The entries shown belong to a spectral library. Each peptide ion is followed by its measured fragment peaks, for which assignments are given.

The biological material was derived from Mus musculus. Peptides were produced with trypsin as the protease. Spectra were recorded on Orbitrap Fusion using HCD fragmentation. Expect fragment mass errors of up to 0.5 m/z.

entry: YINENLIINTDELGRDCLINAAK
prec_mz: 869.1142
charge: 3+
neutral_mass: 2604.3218
mz: [129.12, 130.13, 136.08, 147.15, 159.02, 175.17, 201.15, 218.14, 228.11, 244.13, 249.15, 277.13, 314.28, 341.25, 357.24, 358.14, 387.22, 391.16, 403.21, 443.24, 471.25, 520.21, 539.39, 567.36, 584.36, 589.40, 600.36, 617.22, 628.38, 635.36, 637.21, 652.03, 730.54, 731.36, 760.16, 777.54, 780.53, 796.70, 816.82, 817.55, 865.31, 873.67, 930.22, 931.15, 961.74, 986.76, 987.71, 994.19, 1007.11, 1012.29, 1017.27, 1023.35, 1043.76, 1044.67, 1108.31, 1109.35, 1156.77, 1165.29, 1166.23, 1170.80, 1200.58, 1227.26, 1230.50, 1344.80]
ab: [183, 85, 482, 104, 93, 70, 93, 77, 97, 171, 686, 179, 56, 87, 75, 134, 129, 151, 114, 56, 145, 95, 53, 81, 64, 61, 70, 63, 61, 60, 58, 76, 76, 83, 82, 92, 80, 71, 250, 260, 181, 826, 834, 270, 124, 428, 109, 135, 241, 83, 107, 90, 497, 157, 350, 117, 245, 999, 296, 107, 52, 69, 76, 55]
ion: ["y1-H2O", null, "immonium Y", "y1", null, null, "y2-NH3", "y2", null, null, "a2", "b2", null, null, null, null, null, "b3", "y4", null, null, "b4", null, null, null, null, null, "b5-NH3", null, null, null, "y12^2+", null, null, "y14^2+", null, null, null, "y15^2+", null, null, "y16^2+", "y17^2+", null, null, "y18^2+", null, null, null, null, null, null, "y19^2+", null, "y20^2+", null, null, "y21^2+", null, null, null, null, "b22^2+", null]
Confidence: 0.99

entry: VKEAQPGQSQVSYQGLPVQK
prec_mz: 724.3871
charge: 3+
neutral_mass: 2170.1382
mz: [129.17, 130.10, 136.09, 147.12, 173.12, 175.10, 223.12, 225.05, 257.10, 258.11, 275.16, 283.22, 311.11, 325.19, 357.22, 370.24, 376.33, 387.16, 457.25, 468.15, 471.34, 472.35, 485.24, 498.27, 521.50, 534.94, 543.99, 556.39, 593.46, 597.42, 610.55, 617.09, 618.17, 641.44, 642.42, 657.18, 714.95, 720.48, 752.49, 769.45, 808.69, 838.47, 845.99, 857.50, 863.57, 893.07, 917.58, 932.57, 933.57, 949.61, 950.69, 985.23, 1002.57, 1019.57, 1020.62, 1021.58, 1022.49, 1053.58, 1118.64, 1119.68, 1145.58, 1152.64, 1153.58, 1222.56]
ab: [301, 99, 117, 117, 100, 100, 114, 154, 116, 171, 151, 190, 72, 167, 83, 117, 118, 74, 117, 116, 999, 246, 117, 170, 158, 155, 210, 357, 198, 190, 112, 275, 157, 542, 168, 235, 280, 170, 195, 294, 288, 109, 95, 180, 113, 169, 103, 259, 129, 114, 88, 184, 88, 501, 276, 187, 92, 206, 189, 118, 77, 108, 99, 99]
ion: ["y1-H2O", null, "immonium Y", "y1", null, null, null, null, null, null, "y2", null, null, null, "b3", null, null, null, null, null, "y4", "y4 isotope", null, null, null, null, null, "b5", null, null, null, null, null, "y6", "y6 isotope", null, null, null, "y7-NH3", "y7", "y15^2+", "b8", null, null, null, null, null, "y8", "y8 isotope", null, null, null, "y9-NH3", "y9", "y9 isotope", null, null, "b10", "y10", "y10 isotope", null, "b11", "b11 isotope", null]
Confidence: 0.99